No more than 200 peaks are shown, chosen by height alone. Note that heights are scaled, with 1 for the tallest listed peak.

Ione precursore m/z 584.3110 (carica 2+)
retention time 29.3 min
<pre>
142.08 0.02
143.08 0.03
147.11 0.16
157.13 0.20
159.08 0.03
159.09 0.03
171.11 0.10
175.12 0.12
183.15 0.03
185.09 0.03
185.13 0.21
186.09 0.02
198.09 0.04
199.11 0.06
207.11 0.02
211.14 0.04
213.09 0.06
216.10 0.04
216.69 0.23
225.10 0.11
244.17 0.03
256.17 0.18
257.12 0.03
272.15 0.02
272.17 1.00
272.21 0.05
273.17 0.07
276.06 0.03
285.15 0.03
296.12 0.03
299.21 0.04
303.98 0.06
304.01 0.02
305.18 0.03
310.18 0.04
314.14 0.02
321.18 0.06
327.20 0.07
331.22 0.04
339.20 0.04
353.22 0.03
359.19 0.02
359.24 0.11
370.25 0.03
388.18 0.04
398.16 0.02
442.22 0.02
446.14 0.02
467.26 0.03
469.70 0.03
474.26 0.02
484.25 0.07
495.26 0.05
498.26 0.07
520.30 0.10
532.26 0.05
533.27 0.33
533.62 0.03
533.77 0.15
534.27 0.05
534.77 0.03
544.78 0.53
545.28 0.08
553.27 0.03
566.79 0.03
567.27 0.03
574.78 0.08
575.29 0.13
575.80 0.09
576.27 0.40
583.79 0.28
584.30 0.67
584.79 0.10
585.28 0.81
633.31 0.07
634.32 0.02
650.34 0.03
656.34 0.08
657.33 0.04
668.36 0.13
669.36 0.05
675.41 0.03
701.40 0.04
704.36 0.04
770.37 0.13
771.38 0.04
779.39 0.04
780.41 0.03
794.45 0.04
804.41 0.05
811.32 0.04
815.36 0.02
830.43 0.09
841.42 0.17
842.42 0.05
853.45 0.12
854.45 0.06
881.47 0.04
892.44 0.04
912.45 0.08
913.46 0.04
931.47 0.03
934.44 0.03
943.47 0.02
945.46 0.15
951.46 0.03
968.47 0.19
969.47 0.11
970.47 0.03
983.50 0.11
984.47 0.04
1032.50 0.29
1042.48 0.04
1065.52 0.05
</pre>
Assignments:
272.17 y2+
185.13 b2+
157.13 a2+
256.17 b3+
841.42 y8+
770.37 y7+
175.12 y1+
656.34 y6+
912.45 y9+
484.25 y4+
273.17 y2+ isotope
327.20 b4+
842.42 y8+ isotope
495.26 b6-NH3+
913.46 y9+ isotope
299.21 a4+
771.38 y7+ isotope
657.33 y6+ isotope
257.12 internal-AAN
Likeliest peptide: ALAAANATPDPR, high
Modifications: none
Formula: C49H82N16O17
Monoisotopic mass: 1166.6044 Da
Backbone bonds with an ion: 8 of 11
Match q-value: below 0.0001
Protein: Mitogen-activated protein kinase kinase kinase (MAP3K21, E1BFV2)
Protein positions: 216-227
Species: Bos taurus
Precursor neutral mass: 1166.607 Da
Apparently also in the isolation window: TPDGQGLSTYK (2+, m/z 583.79): y1+ 147.11, b2+ 199.11, y2+ 310.18, b3+ 314.14, y4+ 498.26, y6+ 668.36, y8+ 853.45, y9+ 968.47, y10+ 1065.52

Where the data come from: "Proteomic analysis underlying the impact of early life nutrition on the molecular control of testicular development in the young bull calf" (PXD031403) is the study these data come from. The sample material stems from Bos taurus. Recorded for this sample: material: testes parenchyma. The protease used was trypsin. Spectra were recorded on Q Exactive using HCD fragmentation.